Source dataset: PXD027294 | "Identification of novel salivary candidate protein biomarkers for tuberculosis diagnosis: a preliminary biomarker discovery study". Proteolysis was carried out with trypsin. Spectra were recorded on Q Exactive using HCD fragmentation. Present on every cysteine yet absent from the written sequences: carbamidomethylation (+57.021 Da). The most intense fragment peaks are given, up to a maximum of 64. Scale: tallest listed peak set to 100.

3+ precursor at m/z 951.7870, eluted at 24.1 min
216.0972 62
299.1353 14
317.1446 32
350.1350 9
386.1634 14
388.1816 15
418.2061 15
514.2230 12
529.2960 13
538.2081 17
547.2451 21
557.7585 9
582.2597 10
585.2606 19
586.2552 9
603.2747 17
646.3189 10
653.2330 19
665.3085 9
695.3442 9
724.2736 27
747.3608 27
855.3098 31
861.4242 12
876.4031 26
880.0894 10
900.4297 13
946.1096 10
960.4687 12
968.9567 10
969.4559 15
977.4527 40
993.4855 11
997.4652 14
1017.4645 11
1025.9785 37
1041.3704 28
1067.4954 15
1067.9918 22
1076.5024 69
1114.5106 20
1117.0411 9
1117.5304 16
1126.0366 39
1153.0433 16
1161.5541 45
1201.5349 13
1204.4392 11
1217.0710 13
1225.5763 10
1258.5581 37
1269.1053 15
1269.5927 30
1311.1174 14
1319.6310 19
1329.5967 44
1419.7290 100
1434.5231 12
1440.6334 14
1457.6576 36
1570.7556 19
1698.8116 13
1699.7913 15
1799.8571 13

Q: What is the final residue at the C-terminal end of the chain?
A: Arginine, R.

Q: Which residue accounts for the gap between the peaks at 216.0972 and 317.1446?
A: A residue mass of 101.0477, that of threonine (T), matches the observed gap of 101.0474.

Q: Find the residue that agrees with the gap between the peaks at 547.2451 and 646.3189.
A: The match is valine (V): gap 99.0738, residue mass 99.0684.

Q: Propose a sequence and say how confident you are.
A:
#1 SQTSQAVTGGHTQIQAGSHTETVEQDR (prob. 0.99)

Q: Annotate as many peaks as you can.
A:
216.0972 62 b2
299.1353 14 b3-H2O
317.1446 32 b3
350.1350 9 none
386.1634 14 b4-H2O
388.1816 15 int TSQA
418.2061 15 y3
514.2230 12 b5-H2O
529.2960 13 none
538.2081 17 none
547.2451 21 y4
557.7585 9 y9(2+)
582.2597 10 none
585.2606 19 b6-H2O
586.2552 9 none
603.2747 17 b6
646.3189 10 y5
653.2330 19 none
665.3085 9 y12(2+)
695.3442 9 none
724.2736 27 none
747.3608 27 y6
855.3098 31 none
861.4242 12 b18-H2O(2+)
876.4031 26 y7
880.0894 10 y25(3+)
900.4297 13 y16(2+)
946.1096 10 precursor-NH3(3+)
960.4687 12 none
968.9567 10 y17(2+)
969.4559 15 y17(2+) 13C
977.4527 40 y8
993.4855 11 none
997.4652 14 y18(2+)
1017.4645 11 y19-NH3(2+)
1025.9785 37 y19(2+)
1041.3704 28 none
1067.4954 15 y20-H2O(2+)
1067.9918 22 y20-NH3(2+)
1076.5024 69 y20(2+)
1114.5106 20 y9
1117.0411 9 y21-H2O(2+)
1117.5304 16 y21-NH3(2+)
1126.0366 39 y21(2+)
1153.0433 16 y22-NH3(2+)
1161.5541 45 y22(2+)
1201.5349 13 y10
1204.4392 11 none
1217.0710 13 y23-NH3(2+)
1225.5763 10 y23(2+)
1258.5581 37 y11
1269.1053 15 y24(2+)
1269.5927 30 none
1311.1174 14 y25-NH3(2+)
1319.6310 19 y25(2+)
1329.5967 44 y12
1419.7290 100 none
1434.5231 12 none
1440.6334 14 y13-NH3
1457.6576 36 y13
1570.7556 19 y14
1698.8116 13 y15
1699.7913 15 none
1799.8571 13 y16